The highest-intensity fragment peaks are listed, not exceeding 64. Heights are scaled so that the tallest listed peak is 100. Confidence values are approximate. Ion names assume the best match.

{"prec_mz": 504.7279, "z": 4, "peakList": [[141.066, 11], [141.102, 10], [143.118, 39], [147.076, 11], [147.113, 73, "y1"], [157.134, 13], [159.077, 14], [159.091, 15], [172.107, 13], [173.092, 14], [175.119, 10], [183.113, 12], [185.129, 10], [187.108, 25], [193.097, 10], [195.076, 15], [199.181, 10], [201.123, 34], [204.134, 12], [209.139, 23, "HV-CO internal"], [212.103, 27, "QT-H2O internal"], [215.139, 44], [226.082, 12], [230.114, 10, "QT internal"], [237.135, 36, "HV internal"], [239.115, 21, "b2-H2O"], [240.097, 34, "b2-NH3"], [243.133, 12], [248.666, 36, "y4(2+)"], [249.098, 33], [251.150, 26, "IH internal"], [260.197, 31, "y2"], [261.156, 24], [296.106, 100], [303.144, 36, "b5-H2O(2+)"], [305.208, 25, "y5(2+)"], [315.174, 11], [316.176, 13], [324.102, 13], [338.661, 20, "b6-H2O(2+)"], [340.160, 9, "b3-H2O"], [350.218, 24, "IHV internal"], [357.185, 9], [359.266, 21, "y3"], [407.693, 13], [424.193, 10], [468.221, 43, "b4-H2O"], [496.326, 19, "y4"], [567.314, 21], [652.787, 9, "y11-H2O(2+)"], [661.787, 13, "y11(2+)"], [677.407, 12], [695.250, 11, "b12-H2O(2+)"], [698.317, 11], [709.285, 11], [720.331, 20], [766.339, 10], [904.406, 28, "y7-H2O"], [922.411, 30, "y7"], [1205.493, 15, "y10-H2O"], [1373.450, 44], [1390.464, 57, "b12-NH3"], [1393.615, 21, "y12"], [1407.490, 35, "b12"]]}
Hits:
1) QQTQHAVEGDC[Carbamidomethyl]DIHVLK with a calcium ion in place of two protons (+37.947 Da); the site is not settled, very likely
Precursor neutral mass: 2014.882 Da

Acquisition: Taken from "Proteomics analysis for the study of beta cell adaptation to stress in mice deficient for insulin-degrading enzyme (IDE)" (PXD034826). Taxon: Mus musculus. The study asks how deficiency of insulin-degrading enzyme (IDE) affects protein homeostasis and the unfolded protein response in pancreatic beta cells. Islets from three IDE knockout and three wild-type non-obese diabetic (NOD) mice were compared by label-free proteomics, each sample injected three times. Sample details: strain: NOD; material: pancreatic islets. The proteins underwent trypsin digestion. Acquisition was done on timsTOF. Note that fragments of known charge are reported as if singly charged.